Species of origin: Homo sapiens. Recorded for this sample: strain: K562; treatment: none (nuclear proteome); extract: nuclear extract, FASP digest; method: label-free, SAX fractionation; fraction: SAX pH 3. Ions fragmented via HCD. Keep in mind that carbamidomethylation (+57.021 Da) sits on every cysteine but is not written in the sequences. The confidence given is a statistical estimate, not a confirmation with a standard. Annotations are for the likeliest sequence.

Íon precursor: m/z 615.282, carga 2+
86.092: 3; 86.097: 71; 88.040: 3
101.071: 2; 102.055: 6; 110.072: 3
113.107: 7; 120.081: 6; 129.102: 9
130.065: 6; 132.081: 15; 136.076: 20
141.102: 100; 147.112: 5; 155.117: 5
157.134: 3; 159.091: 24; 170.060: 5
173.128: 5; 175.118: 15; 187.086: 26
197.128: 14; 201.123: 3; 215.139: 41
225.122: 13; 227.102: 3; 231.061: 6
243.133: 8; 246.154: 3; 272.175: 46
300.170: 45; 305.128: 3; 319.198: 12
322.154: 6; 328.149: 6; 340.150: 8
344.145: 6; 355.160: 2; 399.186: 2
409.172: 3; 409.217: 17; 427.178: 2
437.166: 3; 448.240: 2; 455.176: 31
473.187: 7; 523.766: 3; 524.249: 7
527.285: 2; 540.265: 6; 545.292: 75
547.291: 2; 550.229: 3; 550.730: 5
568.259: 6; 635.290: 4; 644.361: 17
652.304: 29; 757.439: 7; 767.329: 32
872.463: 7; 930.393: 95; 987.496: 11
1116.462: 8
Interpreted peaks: y1 (175.118), y2 (246.154), y3 (409.217), y4 (524.249), y5 (652.304), y6 (767.329), y7 (930.393), y8 (1116.462), b2 (300.170), y8-NH3++ (550.229), a2 (272.175), imm. L/I (86.097), imm. D (88.040), imm. Q (101.071), imm. Y (136.076), imm. W (159.091)
Putative peptide: LWYDQDYAR (confidence 0.99)
PTMs: none; Bonds covered: 8 of 8; Protein match: DNA (cytosine-5)-methyltransferase 1 (DNMT1, P26358); Location: 867-875; Species: Homo sapiens; Residues whose order the peaks leave open: none